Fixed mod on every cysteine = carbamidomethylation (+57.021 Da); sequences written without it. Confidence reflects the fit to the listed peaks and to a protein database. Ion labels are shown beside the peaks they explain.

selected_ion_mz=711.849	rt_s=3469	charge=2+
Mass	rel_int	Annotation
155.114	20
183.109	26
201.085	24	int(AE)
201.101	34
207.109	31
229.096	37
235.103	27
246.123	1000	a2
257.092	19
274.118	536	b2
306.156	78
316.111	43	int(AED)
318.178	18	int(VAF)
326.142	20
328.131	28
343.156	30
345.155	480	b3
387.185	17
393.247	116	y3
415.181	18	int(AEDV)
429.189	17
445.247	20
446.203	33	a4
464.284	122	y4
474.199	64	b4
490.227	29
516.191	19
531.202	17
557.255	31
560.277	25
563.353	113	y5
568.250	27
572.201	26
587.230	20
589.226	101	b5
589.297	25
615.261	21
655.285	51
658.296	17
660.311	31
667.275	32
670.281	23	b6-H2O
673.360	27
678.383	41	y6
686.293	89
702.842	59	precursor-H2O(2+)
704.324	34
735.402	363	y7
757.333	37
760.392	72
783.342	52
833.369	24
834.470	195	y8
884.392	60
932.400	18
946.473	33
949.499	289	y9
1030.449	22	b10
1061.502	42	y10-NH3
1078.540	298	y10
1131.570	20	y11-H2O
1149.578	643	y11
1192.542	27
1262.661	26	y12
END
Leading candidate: CLAEDVGDVAFVK
Match confidence: 0.99
Competing matches: none found
Modifications: only the fixed ones | Molecular formula: C62H99N15O21S | Matched intensity: 79%

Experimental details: The digest was prepared with trypsin. MS/MS acquired on impact II.